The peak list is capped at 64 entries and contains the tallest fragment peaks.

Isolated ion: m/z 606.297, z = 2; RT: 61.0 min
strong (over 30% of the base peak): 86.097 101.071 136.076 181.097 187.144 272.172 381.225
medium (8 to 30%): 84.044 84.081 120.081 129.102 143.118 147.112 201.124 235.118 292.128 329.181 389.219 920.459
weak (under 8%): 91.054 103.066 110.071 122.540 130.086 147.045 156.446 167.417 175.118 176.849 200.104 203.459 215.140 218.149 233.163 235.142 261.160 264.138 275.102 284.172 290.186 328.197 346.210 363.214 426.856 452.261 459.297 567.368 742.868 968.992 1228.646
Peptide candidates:
#1 YQTGFYAPHK: very strong
PTMs: none; Formula: C58H78N14O15; Theoretical neutral mass: 1210.5771 Da; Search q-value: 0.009
Peak labels:
mz,ion
84.044,Q-NH3 immonium
84.081,K-NH3 immonium
101.071,Q immonium
110.071,H immonium
120.081,F immonium
129.102,y1-H2O
130.086,y1-NH3
136.076,Y immonium
147.112,y1
264.138,a2
275.102,b2-NH3
284.172,y2
292.128,b2
363.214,y3-H2O
381.225,y3
452.261,y4
920.459,y8

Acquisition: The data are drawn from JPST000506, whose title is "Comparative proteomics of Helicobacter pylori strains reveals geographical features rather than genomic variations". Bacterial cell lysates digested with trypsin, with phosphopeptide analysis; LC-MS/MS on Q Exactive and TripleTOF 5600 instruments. Sample conditions: organism: Helicobacter pylori. For digestion, trypsin was used.